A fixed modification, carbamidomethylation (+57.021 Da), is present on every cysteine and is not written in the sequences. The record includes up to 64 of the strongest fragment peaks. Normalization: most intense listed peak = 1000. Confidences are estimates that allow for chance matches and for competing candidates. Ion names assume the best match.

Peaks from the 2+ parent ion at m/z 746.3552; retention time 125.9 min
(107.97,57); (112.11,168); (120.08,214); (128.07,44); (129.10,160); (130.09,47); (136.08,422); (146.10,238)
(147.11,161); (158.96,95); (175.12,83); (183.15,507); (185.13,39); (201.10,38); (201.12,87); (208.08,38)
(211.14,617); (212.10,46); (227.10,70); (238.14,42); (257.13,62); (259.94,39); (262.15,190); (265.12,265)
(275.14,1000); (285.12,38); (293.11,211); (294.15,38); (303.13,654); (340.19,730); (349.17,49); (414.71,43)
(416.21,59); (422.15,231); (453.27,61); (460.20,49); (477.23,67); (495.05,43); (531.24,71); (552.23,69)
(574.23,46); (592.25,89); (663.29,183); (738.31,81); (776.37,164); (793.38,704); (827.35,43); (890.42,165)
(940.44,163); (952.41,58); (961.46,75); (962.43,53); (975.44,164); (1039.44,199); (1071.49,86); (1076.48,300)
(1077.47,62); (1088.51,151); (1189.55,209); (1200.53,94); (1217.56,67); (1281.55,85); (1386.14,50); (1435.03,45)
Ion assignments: y1 +K at 147.11, y2 +M(ox) at 294.15, y4 +EE at 552.23, y5 +W at 738.31, y7 +DV at 952.41, y8 +S at 1039.44, b2 +(+26)-LA at 211.14, b3 +E at 340.19, b4 +I at 453.27, y1-H2O at 129.10, y1-NH3 at 130.09, y8-CH4SO at 975.44, y10-CH4SO at 1217.56, a1 at 112.11, a2 at 183.15
First choice: (+26)-LAEISDVWEEM(ox)K
Probability: 0.85
Theoretical neutral mass: 1490.6963 Da
Precursor error: -0.3 ppm
Intensity explained: 30%
Bond coverage: 8 of 11
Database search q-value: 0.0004
Source protein: Spectrin beta chain, non-erythrocytic 1 (Sptbn1, Q62261)
Precursor neutral mass: 1490.696 Da

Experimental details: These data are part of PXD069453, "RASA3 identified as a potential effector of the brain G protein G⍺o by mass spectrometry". The analysed material came from Mus musculus. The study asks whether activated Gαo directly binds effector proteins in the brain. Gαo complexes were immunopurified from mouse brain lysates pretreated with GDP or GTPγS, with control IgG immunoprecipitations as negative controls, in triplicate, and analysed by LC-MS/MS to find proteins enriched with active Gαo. Recorded for this sample: material: whole brain lysate immunoprecipitate; treatment: control IgG IP; extract: gel plug in-gel tryptic digest. The protease here was trypsin. Instrument: Q Exactive Plus (fragmentation by HCD).